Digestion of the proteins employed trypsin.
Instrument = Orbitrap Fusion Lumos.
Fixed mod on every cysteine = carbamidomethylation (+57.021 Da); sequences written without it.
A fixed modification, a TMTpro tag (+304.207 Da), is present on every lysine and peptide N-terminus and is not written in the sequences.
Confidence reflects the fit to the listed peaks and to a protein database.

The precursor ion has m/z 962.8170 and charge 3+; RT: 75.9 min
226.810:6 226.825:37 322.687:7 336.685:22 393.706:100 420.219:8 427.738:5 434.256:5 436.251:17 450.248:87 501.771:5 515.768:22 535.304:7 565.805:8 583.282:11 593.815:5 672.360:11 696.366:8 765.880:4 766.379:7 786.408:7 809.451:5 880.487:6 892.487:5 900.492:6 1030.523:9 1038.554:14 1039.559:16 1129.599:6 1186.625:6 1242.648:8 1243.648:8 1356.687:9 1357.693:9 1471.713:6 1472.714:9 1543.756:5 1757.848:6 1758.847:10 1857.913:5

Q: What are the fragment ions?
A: b4++ = 393.71, b5++ = 450.25, b3++ = 336.69, b6++ = 515.77, y10 isotope = 1039.56, y10 = 1038.55, y5 = 583.28, b3 = 672.36, y18 isotope = 1758.85, y13 isotope = 1357.69, y14 isotope = 1472.71, b6 = 1030.52, y13 = 1356.69, b9 = 1243.65, y12 = 1242.65, y4 = 420.22, y6 = 696.37, b4 = 786.41, b2 = 535.30, b12++ isotope = 766.38, y18 = 1757.85, b7 = 1129.60, y8 = 880.49, y14 = 1471.71, b8 = 1186.63, b1 = 434.26, y7 = 809.45, b8++ = 593.82, b12++ = 765.88

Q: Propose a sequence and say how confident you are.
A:
  ETHNLMVGGTADNGFGTALLYSGTR (very high, 99%)

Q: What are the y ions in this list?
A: y4, y5, y6, y7, y8, y10, y12, y13, y14 and y18.

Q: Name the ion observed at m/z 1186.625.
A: m/z 1186.625, ion b8, the first 8 residues (ETHNLMVG), charge 1+.

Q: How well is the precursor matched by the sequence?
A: Against the calculated m/z of 962.8174, the error is -0.4 ppm.

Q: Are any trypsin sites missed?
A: Missed cleavages: none.